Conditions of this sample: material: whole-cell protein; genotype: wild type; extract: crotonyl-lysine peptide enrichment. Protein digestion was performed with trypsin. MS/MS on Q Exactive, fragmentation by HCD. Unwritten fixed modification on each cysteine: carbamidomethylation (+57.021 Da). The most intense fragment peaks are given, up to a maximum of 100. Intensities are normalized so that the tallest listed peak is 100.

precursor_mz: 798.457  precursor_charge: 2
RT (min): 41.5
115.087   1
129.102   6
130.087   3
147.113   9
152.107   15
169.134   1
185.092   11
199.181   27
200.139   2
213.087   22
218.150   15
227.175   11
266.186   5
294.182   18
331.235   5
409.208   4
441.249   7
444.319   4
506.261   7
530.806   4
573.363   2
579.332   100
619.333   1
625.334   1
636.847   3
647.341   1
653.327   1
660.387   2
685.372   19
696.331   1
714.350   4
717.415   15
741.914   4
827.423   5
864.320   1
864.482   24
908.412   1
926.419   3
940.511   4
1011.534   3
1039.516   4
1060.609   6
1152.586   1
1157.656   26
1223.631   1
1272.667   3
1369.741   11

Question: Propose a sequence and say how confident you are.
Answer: ILPDPK(cr)FGSELLAK (0.99)

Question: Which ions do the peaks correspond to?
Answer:
129.102 → y1-H2O
130.087 → y1-NH3
147.113 → y1
185.092 → internal PD-CO
199.181 → a2
200.139 → y2-H2O
213.087 → internal PD
218.150 → y2
227.175 → b2
266.186 → internal PK(cr)-CO
294.182 → internal PK(cr)
331.235 → y3
409.208 → internal DPK(cr)
441.249 → internal PK(cr)F
444.319 → y4
506.261 → internal PDPK(cr)
530.806 → y9^2
573.363 → y5
579.332 → y10^2
636.847 → y11^2
653.327 → internal PDPK(cr)F
660.387 → y6
685.372 → y12^2
714.350 → internal PK(cr)FGSE
717.415 → y7
741.914 → y13^2
864.482 → y8
1060.609 → y9
1152.586 → b10
1157.656 → y10
1369.741 → y12

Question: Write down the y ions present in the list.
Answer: y1, y2, y3, y4, y5, y6, y7, y8, y9, y10, y11, y12 and y13.

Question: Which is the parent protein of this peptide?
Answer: Small ribosomal subunit protein uS7 (rpsG, P66607), residues 12 to 25.

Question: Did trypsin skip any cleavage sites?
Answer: Missed sites: 0.